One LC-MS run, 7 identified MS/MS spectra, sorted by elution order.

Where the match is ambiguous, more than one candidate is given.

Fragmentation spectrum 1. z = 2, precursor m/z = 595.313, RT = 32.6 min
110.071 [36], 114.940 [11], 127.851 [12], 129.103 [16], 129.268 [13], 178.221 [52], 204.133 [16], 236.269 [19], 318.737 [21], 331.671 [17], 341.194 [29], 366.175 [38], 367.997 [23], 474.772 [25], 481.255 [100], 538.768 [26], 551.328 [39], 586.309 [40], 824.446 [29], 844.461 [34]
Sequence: LDHC(cam)LPLHGK
Probability correct: 99%
Backbone bonds with an ion: 6 of 9 | Residues whose order the peaks leave open: C4-L5, P6-L7, G9-K10
Interpreted peaks:
  481.255 y8++
  586.309 p-H2O++
  551.328 y5
  366.175 b3
  110.071 immonium H
  824.446 y7
  341.194 y3
  538.768 y9++
  204.133 y2
  129.103 y1-H2O

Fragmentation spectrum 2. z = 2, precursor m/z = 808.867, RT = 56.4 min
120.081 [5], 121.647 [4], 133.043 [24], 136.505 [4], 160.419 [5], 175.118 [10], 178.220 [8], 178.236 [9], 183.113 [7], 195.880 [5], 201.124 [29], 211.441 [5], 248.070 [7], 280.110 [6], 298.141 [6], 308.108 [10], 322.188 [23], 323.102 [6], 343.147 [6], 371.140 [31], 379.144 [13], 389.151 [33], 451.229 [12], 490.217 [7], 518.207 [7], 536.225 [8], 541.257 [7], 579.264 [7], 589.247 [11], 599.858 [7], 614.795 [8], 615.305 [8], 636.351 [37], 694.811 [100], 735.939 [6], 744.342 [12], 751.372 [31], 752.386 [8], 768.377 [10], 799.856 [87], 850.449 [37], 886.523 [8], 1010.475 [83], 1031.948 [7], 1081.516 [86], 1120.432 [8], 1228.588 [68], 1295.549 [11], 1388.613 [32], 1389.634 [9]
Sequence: EVC(cam)FAC(cam)VDGKEFR
Probability correct: 99%
Backbone bonds with an ion: 11 of 12 | Residues whose order the peaks leave open: G9-K10
Interpreted peaks:
  694.811 y11++
  799.856 p-H2O++
  1081.516 y9
  1010.475 y8
  1228.588 y10
  850.449 y7
  636.351 y5
  389.151 b3
  1388.613 y11
  371.140 b3-H2O
  751.372 y6
  201.124 a2
  133.043 immonium C(cam)
  322.188 y2
  379.144 internal C(cam)FA
  744.342 y12++
  451.229 y3
  589.247 b5-H2O
  1295.549 b11
  175.118 y1
  308.108 internal C(cam)F
  614.795 y10++
  536.225 b4
  518.207 b4-H2O
  541.257 y9++
  120.081 immonium F

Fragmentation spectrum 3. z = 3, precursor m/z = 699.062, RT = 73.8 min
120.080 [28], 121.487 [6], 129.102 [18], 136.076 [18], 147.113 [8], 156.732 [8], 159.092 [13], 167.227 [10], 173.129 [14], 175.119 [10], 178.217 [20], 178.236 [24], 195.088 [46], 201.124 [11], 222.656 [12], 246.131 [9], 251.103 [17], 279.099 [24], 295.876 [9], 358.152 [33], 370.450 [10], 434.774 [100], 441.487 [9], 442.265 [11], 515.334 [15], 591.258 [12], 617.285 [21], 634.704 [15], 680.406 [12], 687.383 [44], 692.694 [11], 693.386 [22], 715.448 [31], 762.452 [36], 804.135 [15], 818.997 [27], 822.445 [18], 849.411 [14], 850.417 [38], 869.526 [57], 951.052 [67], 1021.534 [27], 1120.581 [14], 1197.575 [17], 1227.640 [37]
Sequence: GHYTIGKEIIDPVLDRIR
Probability correct: 90%
Backbone bonds with an ion: 7 of 17 | Residues whose order the peaks leave open: G1-H2, G6-D11, P12-D15, R16-I17
Interpreted peaks:
  434.774 y7++
  951.052 y16++
  869.526 y15++
  195.088 b2
  1227.640 b11
  762.452 y13++
  358.152 b3
  818.997 y14++
  693.386 p-NH3+++
  136.076 immonium Y
  222.656 y3++
  175.119 y1

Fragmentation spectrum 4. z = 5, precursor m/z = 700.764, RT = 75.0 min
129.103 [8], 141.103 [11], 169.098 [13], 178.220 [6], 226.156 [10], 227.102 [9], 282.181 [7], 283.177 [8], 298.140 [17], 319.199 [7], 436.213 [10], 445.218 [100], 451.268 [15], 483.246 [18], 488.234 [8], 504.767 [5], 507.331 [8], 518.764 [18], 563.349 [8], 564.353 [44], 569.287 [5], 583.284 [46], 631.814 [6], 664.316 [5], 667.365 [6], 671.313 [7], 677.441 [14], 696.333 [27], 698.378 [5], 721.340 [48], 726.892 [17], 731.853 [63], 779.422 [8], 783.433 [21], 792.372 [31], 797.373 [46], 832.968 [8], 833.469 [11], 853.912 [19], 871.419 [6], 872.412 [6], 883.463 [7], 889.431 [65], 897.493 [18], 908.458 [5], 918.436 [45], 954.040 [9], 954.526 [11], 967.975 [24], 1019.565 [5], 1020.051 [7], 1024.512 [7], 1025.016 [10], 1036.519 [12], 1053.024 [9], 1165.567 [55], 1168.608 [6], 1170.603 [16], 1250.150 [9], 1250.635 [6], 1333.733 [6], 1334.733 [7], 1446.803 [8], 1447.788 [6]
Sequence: ARVHVSEEGAEPEAMLEVLGPKPALPAGTEDTAK
Probability correct: 99%
Backbone bonds with an ion: 21 of 33 | Residues whose order the peaks leave open: A1-V5, S6-E7, P21-K22, P23-L25, T29-D31, T32-K34
Interpreted peaks:
  445.218 y9++
  889.431 y9
  731.853 b14++
  1165.567 b11
  721.340 y7
  797.373 b15++
  583.284 b11++
  918.436 b17++
  792.372 y8
  696.333 b13++
  967.975 b18++
  783.433 y16++
  853.912 b16++
  518.764 b10++
  483.246 b9++
  897.493 y18++
  726.892 y15++
  298.140 internal AEP
  1170.603 y12
  169.098 internal PA
  1036.519 b10
  833.469 y17++ 13C
  141.103 internal PA-CO
  436.213 y9-H2O++
  1025.016 b19++ 13C
  226.156 internal PK
  227.102 internal EP
  954.040 y19++
  1053.024 b20++
  507.331 internal PKPAL
  832.968 y17++
  779.422 b7
  129.103 y1-H2O
  283.177 internal GPK
  488.234 b14+++
  563.349 b5
  319.199 y3
  671.313 internal PEAMLE
  282.181 internal PAL
  1024.512 b19++
  871.419 y9-H2O
  872.412 y9-NH3
  631.814 b12++
  664.316 y6
  908.458 b8
  698.378 y14++

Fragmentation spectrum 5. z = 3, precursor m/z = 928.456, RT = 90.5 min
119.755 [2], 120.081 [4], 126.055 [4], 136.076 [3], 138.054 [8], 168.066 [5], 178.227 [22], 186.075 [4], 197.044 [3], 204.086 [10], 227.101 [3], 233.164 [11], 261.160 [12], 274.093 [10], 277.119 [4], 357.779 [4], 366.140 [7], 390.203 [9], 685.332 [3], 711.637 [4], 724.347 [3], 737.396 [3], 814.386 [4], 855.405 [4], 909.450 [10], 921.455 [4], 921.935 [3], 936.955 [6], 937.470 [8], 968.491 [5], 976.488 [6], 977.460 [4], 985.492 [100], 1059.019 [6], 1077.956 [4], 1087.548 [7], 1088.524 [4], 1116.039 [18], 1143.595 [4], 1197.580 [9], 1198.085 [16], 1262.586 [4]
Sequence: LFEYGGFPPESNYLFLGDYVDRGK
Probability correct: 90%
Backbone bonds with an ion: 9 of 23 | Residues whose order the peaks leave open: L1-F2, P9-L16, G17-D18, Y19-K24
Interpreted peaks:
  985.492 y17++
  1116.039 y20++
  1198.085 y21++ 13C
  261.160 b2
  233.164 a2
  909.450 y8
  390.203 b3
  1197.580 y21++
  1087.548 y19++
  1059.019 y18++
  936.955 y16++
  976.488 y17-H2O++
  814.386 b7
  120.081 immonium F
  277.119 internal FE
  737.396 y6
  136.076 immonium Y
  227.101 internal PE

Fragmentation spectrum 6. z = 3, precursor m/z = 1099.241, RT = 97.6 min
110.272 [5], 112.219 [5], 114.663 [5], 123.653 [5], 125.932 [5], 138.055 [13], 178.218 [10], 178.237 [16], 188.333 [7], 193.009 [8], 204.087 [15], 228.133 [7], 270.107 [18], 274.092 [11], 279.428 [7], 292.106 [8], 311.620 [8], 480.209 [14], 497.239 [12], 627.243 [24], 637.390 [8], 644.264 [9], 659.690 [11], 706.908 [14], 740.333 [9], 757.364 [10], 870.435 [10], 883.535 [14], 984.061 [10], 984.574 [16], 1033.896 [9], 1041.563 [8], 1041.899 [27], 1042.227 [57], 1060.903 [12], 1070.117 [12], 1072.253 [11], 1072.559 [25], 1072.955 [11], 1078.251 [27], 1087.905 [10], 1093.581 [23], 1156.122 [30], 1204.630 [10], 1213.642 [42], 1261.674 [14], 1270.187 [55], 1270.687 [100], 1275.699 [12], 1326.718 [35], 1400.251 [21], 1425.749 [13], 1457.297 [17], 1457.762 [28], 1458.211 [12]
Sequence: DGPLNM(ox)ILDDGGDLTNLIHTKYPQLLSGIR
Probability correct: 90%
Backbone bonds with an ion: 11 of 29 | Residues whose order the peaks leave open: G2-P3, L4-N5, D10-G11, G12-D13, L14-I18, H19-Y22, P23-R30
Interpreted peaks:
  1270.687 y23++ 13C
  1270.187 y23++
  1213.642 y22++
  1326.718 y24++
  1156.122 y21++
  627.243 b6-NH3
  1093.581 p-NH3+++
  1400.251 y25++
  270.107 b3
  706.908 y12++
  480.209 b5-NH3
  883.535 y8
  1261.674 y23-NH3++
  497.239 b5
  1070.117 y19++
  1060.903 y29+++
  1204.630 y22-H2O++
  984.061 y17++
  757.364 b7
  870.435 b8
  740.333 b7-NH3
  644.264 b6
  228.133 internal LN

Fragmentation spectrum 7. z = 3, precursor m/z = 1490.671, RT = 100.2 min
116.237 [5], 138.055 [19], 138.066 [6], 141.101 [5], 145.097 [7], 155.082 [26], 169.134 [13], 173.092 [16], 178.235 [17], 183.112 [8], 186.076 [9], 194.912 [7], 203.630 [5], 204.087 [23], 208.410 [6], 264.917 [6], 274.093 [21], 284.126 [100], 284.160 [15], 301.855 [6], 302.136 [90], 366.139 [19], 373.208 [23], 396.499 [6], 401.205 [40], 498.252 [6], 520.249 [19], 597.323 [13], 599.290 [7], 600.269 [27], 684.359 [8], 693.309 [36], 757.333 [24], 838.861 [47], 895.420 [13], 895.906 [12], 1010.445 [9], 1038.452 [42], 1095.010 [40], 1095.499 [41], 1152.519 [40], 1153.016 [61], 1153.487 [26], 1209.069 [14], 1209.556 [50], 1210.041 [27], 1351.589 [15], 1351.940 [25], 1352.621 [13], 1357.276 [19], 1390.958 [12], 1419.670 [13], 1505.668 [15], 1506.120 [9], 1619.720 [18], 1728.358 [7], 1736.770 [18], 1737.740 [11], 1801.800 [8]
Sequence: ATEVPVSWESFNNGDC(cam)FILDLGNDIYQWC(cam)GSSSNRFER
Probability correct: 90%
Backbone bonds with an ion: 16 of 37 | Residues whose order the peaks leave open: A1-T2, W8-I18, G22-D24, G30-R38
Interpreted peaks:
  284.126 b3-H2O
  302.136 b3
  1153.016 y19++ 13C
  838.861 y13++
  1038.452 y17++
  1095.010 y18++
  1152.519 y19++
  401.205 b4
  693.309 y11++
  600.269 y10++
  155.082 b2-H2O
  757.333 y12++
  373.208 a4
  520.249 y9++
  173.092 b2
  284.160 internal PVS
  1209.069 y20++
  895.420 y14++
  597.323 b6
  684.359 b7
  145.097 a2
  498.252 b5

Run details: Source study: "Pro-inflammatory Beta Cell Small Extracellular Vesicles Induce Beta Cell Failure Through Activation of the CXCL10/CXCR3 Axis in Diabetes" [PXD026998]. organism=Mus musculus. Sample conditions: strain: MIN6; material: small extracellular vesicles from beta cells; treatment: pro-inflammatory cytokines. Proteolytic enzyme: trypsin. Run on Orbitrap Fusion Lumos, fragmented with HCD.